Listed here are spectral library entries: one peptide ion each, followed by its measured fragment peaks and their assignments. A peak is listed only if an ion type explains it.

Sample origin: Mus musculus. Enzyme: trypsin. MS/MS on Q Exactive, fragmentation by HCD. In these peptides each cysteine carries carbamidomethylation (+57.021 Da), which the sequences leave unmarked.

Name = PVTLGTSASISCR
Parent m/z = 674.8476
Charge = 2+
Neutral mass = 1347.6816
m/z	RelativeIntensity	label
169.133	999	a2
175.119	305	y1
197.128	632	b2
280.165	376	b3-H2O
298.175	593	b3
393.248	63	b4-H2O
405.156	76	y3-NH3
622.296	105	y5
665.841	55	prec-H2O^2
693.332	59	y6
780.367	225	y7
881.412	195	y8
920.416	82	y9-H2O
938.433	671	y9
1051.516	269	y10
1152.566	509	y11
ID confidence: 99%